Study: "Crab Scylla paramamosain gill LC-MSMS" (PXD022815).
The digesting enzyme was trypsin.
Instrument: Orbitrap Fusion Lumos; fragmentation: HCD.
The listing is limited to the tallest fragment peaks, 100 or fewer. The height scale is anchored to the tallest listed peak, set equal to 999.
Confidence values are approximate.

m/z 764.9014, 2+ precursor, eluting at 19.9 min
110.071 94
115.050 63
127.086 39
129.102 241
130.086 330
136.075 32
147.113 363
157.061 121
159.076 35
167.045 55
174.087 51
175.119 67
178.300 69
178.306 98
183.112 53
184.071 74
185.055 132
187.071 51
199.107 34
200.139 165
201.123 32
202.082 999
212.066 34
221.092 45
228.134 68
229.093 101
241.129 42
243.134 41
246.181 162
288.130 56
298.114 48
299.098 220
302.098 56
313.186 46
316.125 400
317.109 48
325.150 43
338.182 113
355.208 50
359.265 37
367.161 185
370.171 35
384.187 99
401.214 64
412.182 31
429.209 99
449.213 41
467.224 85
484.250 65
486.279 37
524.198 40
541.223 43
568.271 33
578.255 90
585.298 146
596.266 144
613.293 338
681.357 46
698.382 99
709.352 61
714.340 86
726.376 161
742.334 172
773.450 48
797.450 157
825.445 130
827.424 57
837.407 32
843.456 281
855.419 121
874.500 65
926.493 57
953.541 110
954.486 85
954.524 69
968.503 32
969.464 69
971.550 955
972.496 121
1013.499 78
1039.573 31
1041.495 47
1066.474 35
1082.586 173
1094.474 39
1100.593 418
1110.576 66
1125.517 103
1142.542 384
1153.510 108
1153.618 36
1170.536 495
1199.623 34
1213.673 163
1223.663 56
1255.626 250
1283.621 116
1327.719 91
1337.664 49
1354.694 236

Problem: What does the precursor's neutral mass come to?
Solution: By the relation M = (m/z − 1.00728) × 2, M is 1527.788 Da.

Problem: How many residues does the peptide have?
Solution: It has 13 residues.

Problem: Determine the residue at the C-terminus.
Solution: It is lysine (K).

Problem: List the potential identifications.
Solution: SNNIEPTREELVK - 99%

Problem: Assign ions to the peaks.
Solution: 202.08 = b2 | 971.55 = y8 | 1170.54 = b10 | 1100.59 = y9 | 316.13 = b3 | 1142.54 = a10 | 147.11 = y1 | 613.29 = int(PTREE) | 130.09 = y1-NH3 | 1255.63 = a11 | 129.10 = y1-H2O | 299.10 = b3-NH3 | 1082.59 = y9-H2O | 200.14 = int(NI-CO) | 1213.67 = y10 | 246.18 = y2 | 726.38 = int(PTREEL) | 185.06 = b2-NH3 | 1283.62 = b11 | 953.54 = y8-H2O | 1153.51 = b10-NH3 | 229.09 = int(NN) | 429.21 = b4 | 1327.72 = y11 | 1013.50 = a9 | 184.07 = b2-H2O | 954.52 = y8-NH3 | 228.13 = int(NI) | 484.25 = int(EPTR) | 874.50 = y7 | 401.21 = a4 | 288.13 = a3 | 174.09 = a2 | 355.21 = int(PTR) | 773.45 = y6 | 298.11 = b3-H2O | 1041.50 = b9 | 541.22 = b5-NH3 | 243.13 = int(IE) | 359.27 = y3 | 486.28 = y8^2+ | 199.11 = int(PT) | 412.18 = b4-NH3

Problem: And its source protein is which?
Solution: Profilin (O3P69_006593, A0AAW0U484), residues 33 to 45.

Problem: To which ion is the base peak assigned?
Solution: The ion b2 accounts for m/z 202.082: the first 2 residues (SN), charge 1+.

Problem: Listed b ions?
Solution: b2, b3, b4, b9, b10 and b11.

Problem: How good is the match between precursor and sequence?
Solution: That is an error of -0.7 ppm, since the calculated m/z is 764.9019.